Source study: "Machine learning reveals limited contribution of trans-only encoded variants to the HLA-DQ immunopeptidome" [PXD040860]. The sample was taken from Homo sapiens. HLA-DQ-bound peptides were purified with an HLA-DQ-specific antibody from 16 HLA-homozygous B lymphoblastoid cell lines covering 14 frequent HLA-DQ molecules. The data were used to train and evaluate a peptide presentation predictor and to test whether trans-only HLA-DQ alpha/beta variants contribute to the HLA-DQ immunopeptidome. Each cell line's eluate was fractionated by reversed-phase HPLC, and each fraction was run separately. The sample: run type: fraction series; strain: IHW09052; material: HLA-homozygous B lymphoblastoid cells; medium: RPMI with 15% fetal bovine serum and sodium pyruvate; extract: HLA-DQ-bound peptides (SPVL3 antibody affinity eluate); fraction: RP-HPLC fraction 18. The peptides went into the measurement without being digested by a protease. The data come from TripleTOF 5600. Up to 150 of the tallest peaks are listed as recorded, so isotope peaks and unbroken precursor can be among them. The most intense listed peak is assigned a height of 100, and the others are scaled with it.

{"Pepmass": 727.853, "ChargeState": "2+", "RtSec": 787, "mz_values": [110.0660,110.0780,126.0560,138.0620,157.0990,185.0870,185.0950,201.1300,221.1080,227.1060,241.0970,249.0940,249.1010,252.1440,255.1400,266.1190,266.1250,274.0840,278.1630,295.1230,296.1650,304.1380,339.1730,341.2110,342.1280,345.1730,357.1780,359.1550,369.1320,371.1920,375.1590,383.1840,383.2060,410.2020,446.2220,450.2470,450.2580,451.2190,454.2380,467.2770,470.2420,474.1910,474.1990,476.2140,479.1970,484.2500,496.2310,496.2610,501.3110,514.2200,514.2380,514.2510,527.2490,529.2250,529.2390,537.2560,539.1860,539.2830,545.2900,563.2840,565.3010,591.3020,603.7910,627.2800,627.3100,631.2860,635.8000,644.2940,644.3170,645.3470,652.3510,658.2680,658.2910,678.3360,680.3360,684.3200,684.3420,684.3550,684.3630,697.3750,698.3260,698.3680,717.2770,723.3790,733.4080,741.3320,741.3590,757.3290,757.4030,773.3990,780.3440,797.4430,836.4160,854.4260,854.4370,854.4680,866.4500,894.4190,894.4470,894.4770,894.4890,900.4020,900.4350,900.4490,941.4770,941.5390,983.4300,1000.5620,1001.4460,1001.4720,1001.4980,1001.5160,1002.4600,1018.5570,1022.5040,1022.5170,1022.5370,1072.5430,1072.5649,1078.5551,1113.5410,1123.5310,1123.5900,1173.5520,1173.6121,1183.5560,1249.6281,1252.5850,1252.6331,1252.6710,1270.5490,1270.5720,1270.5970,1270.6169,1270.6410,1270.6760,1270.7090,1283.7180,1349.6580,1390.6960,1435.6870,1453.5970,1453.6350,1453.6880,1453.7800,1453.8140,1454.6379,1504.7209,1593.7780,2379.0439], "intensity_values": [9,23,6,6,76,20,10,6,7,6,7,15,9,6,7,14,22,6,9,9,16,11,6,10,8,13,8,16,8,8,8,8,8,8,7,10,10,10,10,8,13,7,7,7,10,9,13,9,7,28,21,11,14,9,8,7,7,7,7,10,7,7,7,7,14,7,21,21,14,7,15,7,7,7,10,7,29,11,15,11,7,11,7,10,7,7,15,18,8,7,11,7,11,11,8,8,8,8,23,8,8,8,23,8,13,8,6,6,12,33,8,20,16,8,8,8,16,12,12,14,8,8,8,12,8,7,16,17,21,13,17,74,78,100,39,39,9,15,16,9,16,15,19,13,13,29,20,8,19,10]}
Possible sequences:
  SPPTATCVALHQTE [0.99]
PTMs: none
Calculated mass: 1453.6871 Da
Intensity explained: 30%
Neutral mass: 1453.691 Da
Fragment ions: 1270.6169 -> y12 | 157.0990 -> a2 | 1001.4720 -> y9 | 684.3420 -> y13 2+ | 514.2200 -> y4 | 900.4350 -> y8 | 635.8000 -> y12 2+ | 757.3290 -> b8 | 1252.5850 -> y12-H2O | 1349.6580 -> y13-H2O | 1002.4600 -> y9 iso1 | 359.1550 -> y3-H2O | 296.1650 -> internal PPT | 627.3100 -> y5 | 1078.5551 -> b11 | 496.2310 -> y4-H2O | 941.4770 -> b10 | 1173.5520 -> y11 | 1072.5430 -> y10 | 304.1380 -> internal TCV | 698.3680 -> y6 | 454.2380 -> b5 | 450.2470 -> internal ALHQ | 185.0950 -> b2 | 680.3360 -> y6-H2O | 249.1010 -> y2 | 383.1840 -> b4 | 371.1920 -> internal PTAT | 797.4430 -> y7 | 658.2910 -> b7 | 603.7910 -> b12 2+ | 537.2560 -> b6-H2O | 474.1990 -> internal PTATC | 983.4300 -> y9-H2O